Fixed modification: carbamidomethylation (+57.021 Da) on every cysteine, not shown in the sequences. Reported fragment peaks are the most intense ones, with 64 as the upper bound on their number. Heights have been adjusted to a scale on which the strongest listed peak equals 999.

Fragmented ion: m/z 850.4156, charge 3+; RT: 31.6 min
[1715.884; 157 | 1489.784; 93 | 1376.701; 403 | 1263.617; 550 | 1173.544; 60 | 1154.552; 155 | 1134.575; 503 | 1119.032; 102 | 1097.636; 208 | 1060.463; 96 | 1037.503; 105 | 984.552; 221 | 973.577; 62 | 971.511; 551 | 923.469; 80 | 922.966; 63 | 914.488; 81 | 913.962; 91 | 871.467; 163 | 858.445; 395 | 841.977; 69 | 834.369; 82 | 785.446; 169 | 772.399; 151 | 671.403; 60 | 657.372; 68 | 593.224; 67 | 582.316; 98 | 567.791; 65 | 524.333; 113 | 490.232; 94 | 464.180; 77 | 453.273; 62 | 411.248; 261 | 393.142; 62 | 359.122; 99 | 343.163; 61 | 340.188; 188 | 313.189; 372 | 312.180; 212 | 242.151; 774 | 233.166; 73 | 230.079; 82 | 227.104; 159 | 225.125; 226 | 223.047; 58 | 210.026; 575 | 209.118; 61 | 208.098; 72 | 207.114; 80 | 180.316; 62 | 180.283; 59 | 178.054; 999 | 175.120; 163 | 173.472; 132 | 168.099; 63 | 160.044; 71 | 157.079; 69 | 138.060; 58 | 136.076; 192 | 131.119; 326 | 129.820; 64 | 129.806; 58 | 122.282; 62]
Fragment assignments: 175.120 [y1 +R] | 312.180 [y2 +H] | 411.248 [y3 +V] | 524.333 [y4 +I] | 671.403 [y5 +F] | 785.446 [y6 +N] | 914.488 [y7 +E] | 971.511 [y8 +G] | 1134.575 [y9 +Y] | 567.791 [y9++] | 1263.617 [y10 +E] | 1376.701 [y11 +I] | 1489.784 [y12 +I] | 1715.884 [y14 +PE] | 858.445 [y14++] | 922.966 [y15++ +E] | 1037.503 [y17++ +ND] | 1119.032 [y18++ +Y] | 1154.552 [y19++ +A] | 242.151 [b2 +LQ] | 313.189 [b3 +A] | 834.369 [b7] | 1060.463 [b9 +PE] | 1173.544 [b10 +I] | 913.962 [y15-H2O++] | 225.125 [b2-NH3] | 227.104 [internal EP] | 230.079 [internal ND] | 340.188 [internal PEI] | 359.122 [internal NDE] | 393.142 [internal YND] | 453.273 [internal PEII] | 464.180 [internal AYND] | 582.316 [internal PEIIE] | 136.076 [immonium Y] | 923.469 [y15++ 13C]
Match: LQAYNDEPEIIEYGENFIVHR
Probability correct: 99%
PTMs: none
Formula: C115H169N29O37
Error: +0.6 ppm
Share of listed intensity explained: 63%
Protein: Nitrite oxidoreductase subunit A (narG, Q1PZD8)
Organism: Kuenenia stuttgartiensis
Precursor neutral mass: 2548.225 Da

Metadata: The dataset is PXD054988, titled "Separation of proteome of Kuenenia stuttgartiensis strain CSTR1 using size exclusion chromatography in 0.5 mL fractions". The material is from Candidatus Kuenenia stuttgartensis. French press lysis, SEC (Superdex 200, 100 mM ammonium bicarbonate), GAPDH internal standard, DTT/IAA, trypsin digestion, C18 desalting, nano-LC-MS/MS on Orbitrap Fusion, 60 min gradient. Experimental condition: run type: fraction series; strain: CSTR1; material: cell extract; extract: size exclusion fraction F4 (0.5 mL); fraction: F4. Proteolysis was carried out with trypsin. How were the spectra acquired? On Orbitrap Fusion, using HCD.